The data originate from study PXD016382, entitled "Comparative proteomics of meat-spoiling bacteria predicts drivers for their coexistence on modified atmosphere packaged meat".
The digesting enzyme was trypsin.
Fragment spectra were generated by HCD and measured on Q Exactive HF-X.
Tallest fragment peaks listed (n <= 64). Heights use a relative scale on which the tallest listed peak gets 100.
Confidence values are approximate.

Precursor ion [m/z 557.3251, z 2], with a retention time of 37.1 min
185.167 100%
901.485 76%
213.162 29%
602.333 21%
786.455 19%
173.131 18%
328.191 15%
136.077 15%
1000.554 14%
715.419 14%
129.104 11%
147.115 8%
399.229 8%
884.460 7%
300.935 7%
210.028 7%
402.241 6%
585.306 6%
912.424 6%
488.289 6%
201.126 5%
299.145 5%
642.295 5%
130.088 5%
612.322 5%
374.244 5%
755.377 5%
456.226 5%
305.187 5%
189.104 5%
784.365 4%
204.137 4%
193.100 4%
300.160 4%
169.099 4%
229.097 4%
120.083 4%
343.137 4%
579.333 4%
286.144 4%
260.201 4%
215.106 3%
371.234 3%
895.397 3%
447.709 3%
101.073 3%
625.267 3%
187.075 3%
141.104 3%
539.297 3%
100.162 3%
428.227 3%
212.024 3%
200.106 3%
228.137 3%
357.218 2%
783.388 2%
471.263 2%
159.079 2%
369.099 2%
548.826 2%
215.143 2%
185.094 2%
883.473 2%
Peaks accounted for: 129.104 y1-H2O, 130.088 y1-NH3, 147.115 y1, 159.079 internal DA-CO, 185.167 a2, 187.075 internal DA, 213.162 b2, 215.106 internal VD, 228.137 internal IN, 229.097 internal NN, 260.201 y2, 286.144 internal VDA, 300.160 internal DAI, 328.191 b3, 357.218 y3-NH3, 371.234 a4, 374.244 y3, 399.229 b4, 456.226 internal INNN, 471.263 y4-NH3, 488.289 y4, 585.306 y5-NH3, 602.333 y5, 715.419 y6, 786.455 y7, 883.473 y8-H2O, 884.460 y8-NH3, 901.485 y8, 1000.554 y9
Likeliest peptide: IVDAINNNIK
Probability correct: 0.99
Runners-up: nothing close
Modified residues: none; Elemental formula: C48H84N14O16; Theoretical neutral mass: 1112.6190 Da; Error: +15.0 ppm; Matched intensity: 70%; Backbone bonds with an ion: 9 of 9; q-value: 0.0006; Order not shown by the fragments: none